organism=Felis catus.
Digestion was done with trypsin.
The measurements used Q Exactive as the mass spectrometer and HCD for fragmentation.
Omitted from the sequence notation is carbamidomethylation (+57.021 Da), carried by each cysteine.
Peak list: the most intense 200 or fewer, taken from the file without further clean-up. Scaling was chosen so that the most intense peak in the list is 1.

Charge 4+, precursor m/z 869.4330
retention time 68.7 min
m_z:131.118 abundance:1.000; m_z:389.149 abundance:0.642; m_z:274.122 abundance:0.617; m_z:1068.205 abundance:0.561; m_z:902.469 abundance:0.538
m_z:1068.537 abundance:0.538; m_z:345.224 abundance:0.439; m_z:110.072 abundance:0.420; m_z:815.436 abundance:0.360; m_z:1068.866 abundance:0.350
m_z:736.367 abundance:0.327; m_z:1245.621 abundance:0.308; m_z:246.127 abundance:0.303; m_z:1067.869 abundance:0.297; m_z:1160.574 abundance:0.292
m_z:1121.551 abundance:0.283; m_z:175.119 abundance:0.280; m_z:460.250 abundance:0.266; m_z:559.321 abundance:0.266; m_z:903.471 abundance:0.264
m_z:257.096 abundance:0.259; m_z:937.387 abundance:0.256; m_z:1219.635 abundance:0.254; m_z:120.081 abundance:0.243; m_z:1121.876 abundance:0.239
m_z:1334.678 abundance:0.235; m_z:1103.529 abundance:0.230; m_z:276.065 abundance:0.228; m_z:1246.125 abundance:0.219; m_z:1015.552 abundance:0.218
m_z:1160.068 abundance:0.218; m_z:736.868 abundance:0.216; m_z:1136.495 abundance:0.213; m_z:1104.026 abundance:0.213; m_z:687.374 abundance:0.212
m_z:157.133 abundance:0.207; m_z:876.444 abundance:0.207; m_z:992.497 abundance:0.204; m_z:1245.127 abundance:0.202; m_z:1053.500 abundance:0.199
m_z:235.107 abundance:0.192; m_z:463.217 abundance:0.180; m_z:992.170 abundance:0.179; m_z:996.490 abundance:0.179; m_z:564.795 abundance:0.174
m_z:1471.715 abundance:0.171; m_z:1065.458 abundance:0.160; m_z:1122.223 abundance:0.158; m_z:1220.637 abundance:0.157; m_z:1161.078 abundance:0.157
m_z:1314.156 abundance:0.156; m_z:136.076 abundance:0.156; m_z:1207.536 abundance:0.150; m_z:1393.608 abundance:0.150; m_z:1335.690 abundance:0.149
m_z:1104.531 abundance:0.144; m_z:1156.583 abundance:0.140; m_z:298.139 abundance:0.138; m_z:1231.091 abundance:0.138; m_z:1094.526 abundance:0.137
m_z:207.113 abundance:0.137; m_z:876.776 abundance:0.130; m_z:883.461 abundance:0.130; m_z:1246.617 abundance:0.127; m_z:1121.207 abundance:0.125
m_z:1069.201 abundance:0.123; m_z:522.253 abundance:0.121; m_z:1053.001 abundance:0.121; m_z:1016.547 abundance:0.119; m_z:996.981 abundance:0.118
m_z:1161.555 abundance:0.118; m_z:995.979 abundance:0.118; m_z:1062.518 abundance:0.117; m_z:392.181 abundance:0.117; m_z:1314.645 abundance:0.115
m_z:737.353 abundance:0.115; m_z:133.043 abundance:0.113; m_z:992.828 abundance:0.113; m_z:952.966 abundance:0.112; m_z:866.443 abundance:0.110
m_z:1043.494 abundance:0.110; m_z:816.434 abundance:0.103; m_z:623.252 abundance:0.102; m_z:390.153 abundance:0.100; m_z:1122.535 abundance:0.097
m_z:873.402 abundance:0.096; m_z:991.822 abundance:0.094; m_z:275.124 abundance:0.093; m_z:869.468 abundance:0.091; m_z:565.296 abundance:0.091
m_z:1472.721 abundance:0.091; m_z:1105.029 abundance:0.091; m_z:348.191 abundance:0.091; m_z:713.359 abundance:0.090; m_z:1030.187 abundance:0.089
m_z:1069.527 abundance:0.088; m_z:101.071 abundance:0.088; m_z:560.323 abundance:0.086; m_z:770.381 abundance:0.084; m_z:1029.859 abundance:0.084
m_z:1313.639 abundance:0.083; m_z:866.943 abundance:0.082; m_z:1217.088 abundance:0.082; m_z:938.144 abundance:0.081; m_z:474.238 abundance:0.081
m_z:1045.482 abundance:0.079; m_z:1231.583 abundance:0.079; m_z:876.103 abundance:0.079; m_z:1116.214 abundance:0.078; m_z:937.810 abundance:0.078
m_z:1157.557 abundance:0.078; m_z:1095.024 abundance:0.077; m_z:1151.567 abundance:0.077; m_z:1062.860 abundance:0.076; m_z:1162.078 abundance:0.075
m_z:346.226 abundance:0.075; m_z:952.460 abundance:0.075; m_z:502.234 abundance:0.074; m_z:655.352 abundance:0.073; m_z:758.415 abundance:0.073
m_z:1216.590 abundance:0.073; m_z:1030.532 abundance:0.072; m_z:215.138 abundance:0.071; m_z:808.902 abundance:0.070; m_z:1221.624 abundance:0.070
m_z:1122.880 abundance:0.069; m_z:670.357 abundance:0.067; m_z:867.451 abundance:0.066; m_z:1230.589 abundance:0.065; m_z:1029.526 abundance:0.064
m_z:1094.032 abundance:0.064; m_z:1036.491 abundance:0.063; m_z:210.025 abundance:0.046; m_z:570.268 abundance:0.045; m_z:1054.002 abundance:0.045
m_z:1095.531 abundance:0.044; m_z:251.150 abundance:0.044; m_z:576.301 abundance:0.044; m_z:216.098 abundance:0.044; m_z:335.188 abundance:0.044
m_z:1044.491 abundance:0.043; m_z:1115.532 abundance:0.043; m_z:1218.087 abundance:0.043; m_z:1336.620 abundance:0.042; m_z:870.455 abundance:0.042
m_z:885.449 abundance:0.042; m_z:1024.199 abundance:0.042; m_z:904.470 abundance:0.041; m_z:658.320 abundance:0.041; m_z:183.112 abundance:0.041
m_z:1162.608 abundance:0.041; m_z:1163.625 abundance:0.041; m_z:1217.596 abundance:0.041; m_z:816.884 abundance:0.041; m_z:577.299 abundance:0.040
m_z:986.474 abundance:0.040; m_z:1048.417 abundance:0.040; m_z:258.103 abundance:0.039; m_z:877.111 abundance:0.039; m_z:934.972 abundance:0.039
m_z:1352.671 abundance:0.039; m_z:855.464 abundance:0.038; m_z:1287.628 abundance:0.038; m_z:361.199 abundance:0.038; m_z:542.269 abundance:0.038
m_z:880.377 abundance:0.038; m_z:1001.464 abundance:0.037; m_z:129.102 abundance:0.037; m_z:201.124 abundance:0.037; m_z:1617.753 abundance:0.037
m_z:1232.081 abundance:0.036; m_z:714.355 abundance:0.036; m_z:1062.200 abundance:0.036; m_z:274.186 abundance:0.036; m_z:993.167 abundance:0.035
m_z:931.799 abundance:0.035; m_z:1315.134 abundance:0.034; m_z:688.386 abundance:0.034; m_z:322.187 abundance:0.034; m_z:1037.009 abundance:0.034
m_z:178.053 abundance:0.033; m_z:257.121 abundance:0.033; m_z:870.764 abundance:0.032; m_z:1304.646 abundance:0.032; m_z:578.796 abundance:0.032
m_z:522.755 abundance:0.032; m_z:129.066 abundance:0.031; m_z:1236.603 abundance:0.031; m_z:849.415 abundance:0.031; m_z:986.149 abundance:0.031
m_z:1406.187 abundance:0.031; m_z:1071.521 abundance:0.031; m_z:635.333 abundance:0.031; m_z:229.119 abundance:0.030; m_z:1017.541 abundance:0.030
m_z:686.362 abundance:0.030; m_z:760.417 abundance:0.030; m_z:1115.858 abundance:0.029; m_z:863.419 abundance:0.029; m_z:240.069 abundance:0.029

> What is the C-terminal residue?
Arginine, written R.

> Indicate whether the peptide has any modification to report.
No, nothing to report.

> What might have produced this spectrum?
* LCDLYALHGILTNSGDFLHDGFLSGAQVDAVR (confidence 0.99)

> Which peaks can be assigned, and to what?
101.071 imm. Q, 110.072 imm. H, 120.081 imm. F, 129.066 int. GA, 133.043 imm. C(cam), 136.076 imm. Y, 175.119 y1, 183.112 int. LS-H2O, 201.124 int. LS, 207.113 int. YA-CO, 215.138 int. LT, 216.098 int. TN, 229.119 int. DL, 235.107 int. YA, 246.127 a2, 251.150 int. LH, 274.122 b2, 274.186 y2, 275.124 b2 13C, 276.065 int. CD, 322.187 int. ALH, 335.188 y6-H2O++, 345.224 y3, 346.226 y3 13C, 348.191 int. LYA, 389.149 b3, 390.153 b3 13C, 392.181 int. DLY, 460.250 y4, 463.217 int. DLYA, 474.238 a4, 502.234 b4, 522.253 b9++, 522.755 b9++ 13C, 559.321 y5, 560.323 y5 13C, 578.796 b10++, 635.333 b11++, 670.357 y6-NH3, 687.374 y6, 736.367 y14++, 736.868 y14++ 13C, 758.415 y7, 815.436 y8, 816.434 y8 13C, 849.415 b7, 863.419 b16-H2O++, 866.443 y16++, 866.943 y16++ 13C, 867.451 y16++ 13C2, 876.103 y25+++, 876.444 y25+++ 13C, 876.776 y25+++ 13C2, 877.111 y25+++ 13C3, 885.449 y9-NH3, 902.469 y9, 903.471 y9 13C, 904.470 y9 13C2, 952.460 y18++, 952.966 y18++ 13C, 991.822 y28+++, 995.979 y19++, 1015.552 y10, 1016.547 y10 13C, 1029.526 y29+++, 1029.859 y29+++ 13C, 1030.187 y29+++ 13C2, 1043.494 b9, 1044.491 b9 13C, 1053.001 y20++, 1053.500 y20++ 13C, 1054.002 y20++ 13C2, 1062.518 b19-NH3++, 1067.869 y30+++, 1068.205 y30+++ 13C, 1068.537 y30+++ 13C2, 1068.866 y30+++ 13C3, 1094.526 y21-H2O++, 1095.024 y21-H2O++ 13C, 1095.531 y21-H2O++ 13C2, 1103.529 y21++, 1104.026 y21++ 13C, 1104.531 y21++ 13C2, 1105.029 y21++ 13C3, 1121.207 y31+++, 1121.551 y31+++ 13C, 1121.876 y31+++ 13C2, 1151.567 y22-NH3++, 1156.583 b10, 1160.068 y22++, 1160.574 y22++ 13C, 1161.078 y22++ 13C2, 1162.608 y11, 1219.635 y12, 1220.637 y12 13C, 1230.589 b22++, 1231.091 b22++ 13C, 1231.583 b22++ 13C2, 1232.081 b22++ 13C3, 1236.603 y24-NH3++, 1245.127 y24++, 1245.621 y24++ 13C, 1246.125 y24++ 13C2, 1246.617 y24++ 13C3, 1304.646 y25-H2O++, 1313.639 y25++, 1334.678 y13, 1335.690 y13 13C, 1471.715 y14, 1472.721 y14 13C

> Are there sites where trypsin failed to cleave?
No missed sites.

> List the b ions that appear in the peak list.
b2, b3, b4, b7, b9, b10, b11 and b22.